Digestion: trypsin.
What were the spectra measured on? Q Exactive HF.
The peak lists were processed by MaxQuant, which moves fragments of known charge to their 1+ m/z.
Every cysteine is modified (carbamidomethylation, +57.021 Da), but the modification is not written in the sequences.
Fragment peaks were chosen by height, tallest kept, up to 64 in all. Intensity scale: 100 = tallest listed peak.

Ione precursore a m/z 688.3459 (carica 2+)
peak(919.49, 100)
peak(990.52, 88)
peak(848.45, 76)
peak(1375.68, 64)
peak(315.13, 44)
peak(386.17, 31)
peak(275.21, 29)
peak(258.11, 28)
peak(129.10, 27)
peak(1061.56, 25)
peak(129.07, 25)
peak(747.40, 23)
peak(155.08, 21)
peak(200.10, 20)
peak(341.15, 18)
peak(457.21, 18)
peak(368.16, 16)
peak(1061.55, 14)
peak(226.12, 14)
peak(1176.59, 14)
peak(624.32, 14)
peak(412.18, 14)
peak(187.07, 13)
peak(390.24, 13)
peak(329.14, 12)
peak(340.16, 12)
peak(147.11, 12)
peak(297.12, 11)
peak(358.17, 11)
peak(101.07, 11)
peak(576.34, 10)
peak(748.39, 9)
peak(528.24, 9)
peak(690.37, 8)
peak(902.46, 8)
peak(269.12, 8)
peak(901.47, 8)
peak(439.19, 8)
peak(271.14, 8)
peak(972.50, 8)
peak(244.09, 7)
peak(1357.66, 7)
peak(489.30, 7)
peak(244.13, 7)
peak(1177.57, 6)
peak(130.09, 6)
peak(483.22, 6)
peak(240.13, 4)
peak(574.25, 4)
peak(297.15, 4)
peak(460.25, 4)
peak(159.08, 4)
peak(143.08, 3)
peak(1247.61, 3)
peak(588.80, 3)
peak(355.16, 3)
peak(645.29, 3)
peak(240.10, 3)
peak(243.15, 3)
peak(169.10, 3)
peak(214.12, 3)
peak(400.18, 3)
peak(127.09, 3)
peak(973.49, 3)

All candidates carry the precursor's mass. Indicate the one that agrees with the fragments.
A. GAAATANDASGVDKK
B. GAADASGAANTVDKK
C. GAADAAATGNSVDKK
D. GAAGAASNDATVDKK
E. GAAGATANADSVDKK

GAADAAATGNSVDKK, option C.

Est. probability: 0.99
Fragment matches: 919.49 (y9+), 990.52 (y10+), 848.45 (y8+), 1375.68 (parent+), 315.13 (b4+), 386.17 (b5+), 275.21 (y2+), 258.11 (int AAD), 129.10 (y1-H2O+), 1061.56 (y11+), 129.07 (b2+), 747.40 (y7+), 200.10 (b3+), 457.21 (b6+), 368.16 (b5-H2O+), 1176.59 (y12+), 624.32 (y13++), 187.07 (int AD), 390.24 (y3+), 329.14 (int AADA), 147.11 (y1+), 297.12 (b4-H2O+), 358.17 (a5+), 101.07 (a2+), 576.34 (y5+), 528.24 (b7+), 690.37 (y6+), 902.46 (y9-NH3+), 901.47 (y9-H2O+), 439.19 (b6-H2O+), 972.50 (y10-H2O+), 489.30 (y4+), 244.13 (int DK), 130.09 (y1-NH3+), 460.25 (y9++), 159.08 (int TG), 143.08 (int AA), 588.80 (y12++), 214.12 (int AAA), 973.49 (y10-NH3+)